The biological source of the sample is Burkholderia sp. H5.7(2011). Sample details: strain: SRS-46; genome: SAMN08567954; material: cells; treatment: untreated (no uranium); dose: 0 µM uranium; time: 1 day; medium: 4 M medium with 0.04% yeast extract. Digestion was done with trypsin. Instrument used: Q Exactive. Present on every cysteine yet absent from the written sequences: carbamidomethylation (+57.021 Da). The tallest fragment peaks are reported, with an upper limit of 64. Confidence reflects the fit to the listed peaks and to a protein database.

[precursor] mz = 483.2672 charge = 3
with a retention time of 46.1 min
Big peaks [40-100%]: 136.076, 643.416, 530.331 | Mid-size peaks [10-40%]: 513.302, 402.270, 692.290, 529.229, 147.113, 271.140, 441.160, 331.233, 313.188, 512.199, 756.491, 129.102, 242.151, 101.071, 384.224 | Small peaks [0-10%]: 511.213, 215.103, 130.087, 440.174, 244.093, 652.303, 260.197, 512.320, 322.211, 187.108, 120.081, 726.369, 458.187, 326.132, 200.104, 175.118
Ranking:
1. QDVDAYLLQAAIK [secure, 99%]
Formula: C65H106N16O21; Calculated monoisotopic mass: 1446.7718 Da; Explained intensity: 94%; Bonds covered: 10 of 12; Order not shown by the fragments: Q1-D2, V3-D4
Assignments: 136.076: imm Y, 643.416: y(6), 530.331: y(5), 513.302: y(5)-17, 402.270: y(4), 692.290: b(6), 529.229: b(5), 147.113: y(1), 271.140: internal-QAA, 441.160: b(4)-17, 331.233: y(3), 313.188: internal-LQA, 512.199: b(5)-17, 756.491: y(7), 129.102: y(1)-18, 242.151: internal-LQ, 101.071: a(1), 384.224: internal-LQAA, 511.213: b(5)-18, 215.103: internal-DV, 130.087: y(1)-17, 440.174: b(4)-18, 244.093: b(2), 260.197: y(2), 322.211: y(6)^2, 187.108: internal-DV-28, 458.187: b(4), 326.132: b(3)-17, 200.104: internal-QA